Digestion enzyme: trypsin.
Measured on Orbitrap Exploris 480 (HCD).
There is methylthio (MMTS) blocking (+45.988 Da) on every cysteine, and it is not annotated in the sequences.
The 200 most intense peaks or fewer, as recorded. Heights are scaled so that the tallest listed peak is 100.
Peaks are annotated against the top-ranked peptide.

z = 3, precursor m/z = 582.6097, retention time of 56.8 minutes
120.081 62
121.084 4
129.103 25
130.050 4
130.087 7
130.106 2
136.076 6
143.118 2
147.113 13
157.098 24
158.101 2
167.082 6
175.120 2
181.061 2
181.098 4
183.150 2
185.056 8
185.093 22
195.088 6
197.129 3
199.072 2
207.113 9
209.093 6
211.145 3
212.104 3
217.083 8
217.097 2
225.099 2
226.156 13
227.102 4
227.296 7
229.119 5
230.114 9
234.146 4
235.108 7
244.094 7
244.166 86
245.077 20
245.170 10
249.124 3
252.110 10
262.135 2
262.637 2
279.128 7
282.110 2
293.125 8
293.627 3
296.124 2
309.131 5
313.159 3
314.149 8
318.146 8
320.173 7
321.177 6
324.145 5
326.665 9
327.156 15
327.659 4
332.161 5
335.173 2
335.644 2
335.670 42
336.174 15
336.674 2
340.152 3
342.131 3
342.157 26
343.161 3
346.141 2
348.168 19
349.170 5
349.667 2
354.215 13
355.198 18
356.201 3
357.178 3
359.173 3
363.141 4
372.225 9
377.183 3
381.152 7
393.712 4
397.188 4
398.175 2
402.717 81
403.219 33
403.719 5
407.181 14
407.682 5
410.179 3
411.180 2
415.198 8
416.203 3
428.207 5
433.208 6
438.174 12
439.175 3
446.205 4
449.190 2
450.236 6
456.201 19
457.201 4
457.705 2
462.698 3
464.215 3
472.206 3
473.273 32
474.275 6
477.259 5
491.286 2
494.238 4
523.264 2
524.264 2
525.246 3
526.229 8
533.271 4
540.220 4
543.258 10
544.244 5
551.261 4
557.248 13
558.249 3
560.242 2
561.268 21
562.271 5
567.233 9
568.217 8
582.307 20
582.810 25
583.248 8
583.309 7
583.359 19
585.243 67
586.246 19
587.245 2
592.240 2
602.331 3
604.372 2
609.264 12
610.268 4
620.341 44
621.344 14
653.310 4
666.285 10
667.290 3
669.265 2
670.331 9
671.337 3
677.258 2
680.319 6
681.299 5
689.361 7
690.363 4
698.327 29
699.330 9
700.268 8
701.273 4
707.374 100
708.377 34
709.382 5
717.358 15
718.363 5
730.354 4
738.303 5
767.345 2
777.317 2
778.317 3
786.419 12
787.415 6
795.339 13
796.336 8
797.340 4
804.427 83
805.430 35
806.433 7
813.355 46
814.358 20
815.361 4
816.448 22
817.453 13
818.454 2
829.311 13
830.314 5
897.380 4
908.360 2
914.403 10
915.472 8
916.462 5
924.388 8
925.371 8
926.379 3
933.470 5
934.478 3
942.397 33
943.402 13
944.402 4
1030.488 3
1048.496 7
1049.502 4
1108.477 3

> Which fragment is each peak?
immonium F 120.08; immonium F iso1 121.08; y1-H2O 129.10; y1-NH3 130.09; y1-H2O iso1 130.11; y1 147.11; int PS-CO 157.10; int PS-CO iso1 158.10; int PS-H2O 167.08; int PS 185.09; int GH 195.09; int SF-CO 207.11; int EP-H2O 209.09; int TQ-H2O 212.10; int DE-CO 217.08; int SF-H2O 217.10; y2-H2O 226.16; int EP 227.10; int ID 229.12; int TQ 230.11; int SF 235.11; int NE 244.09; y2 244.17; int DE 245.08; y2 iso1 245.17; int FT 249.12; int HN 252.11; b5(2+) 293.13; b5(2+) iso1 293.63; int GHN 309.13; int PSF-H2O 314.15; b3-H2O 324.15; int PSF 332.16; int DEP 342.13; b3 342.16; b3 iso1 343.16; b6(2+) 349.67; y3-H2O 354.22; y3-NH3 355.20; y3-NH3 iso1 356.20; int NEI 357.18; int FTQ-H2O 359.17; int HNE-H2O 363.14; y3 372.23; int FTQ 377.18; int HNE 381.15; y7-H2O(2+) 393.71; b7-H2O(2+) 398.18; y7(2+) 402.72; y7(2+) iso1 403.22; y7(2+) iso2 403.72; b7(2+) 407.18; b7(2+) iso1 407.68; a4 428.21; int PSFT 433.21; int GHNE 438.17; int GHNE iso1 439.18; b4 456.20; b4 iso1 457.20; b8-H2O(2+) 462.70; int SFTQ 464.22; int NEID 472.21; y4 473.27; y4 iso1 474.28; int HNEI 494.24; a5 557.25; a5 iso1 558.25; int PSFTQ 561.27; int PSFTQ iso1 562.27; b5-H2O 567.23; b5-NH3 568.22; b5 585.24; b5 iso1 586.25; b5 iso2 587.25; y5-H2O 602.33; y5 620.34; y5 iso1 621.34; a6 670.33; a6 iso1 671.34; b6-H2O 680.32; b6-NH3 681.30; y6-H2O 689.36; y6-H2O iso1 690.36; b6 698.33; b6 iso1 699.33; y6 707.37; y6 iso1 708.38; y6 iso2 709.38; y7-H2O 786.42; b7-H2O 795.34; b7-H2O iso1 796.34; b7-H2O iso2 797.34; y7 804.43; y7 iso1 805.43; y7 iso2 806.43; b7 813.36; b7 iso1 814.36; b7 iso2 815.36; a8 914.40; b8-H2O 924.39; b8-NH3 925.37; b8-NH3 iso1 926.38; y8 933.47; y8 iso1 934.48; b8 942.40; b8 iso1 943.40; b8 iso2 944.40; y9-H2O 1030.49; y9 1048.50; y9 iso1 1049.50; b10-H2O 1108.48

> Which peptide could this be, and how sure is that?
FGHNEIDEPSFTQPK (prob. 0.99)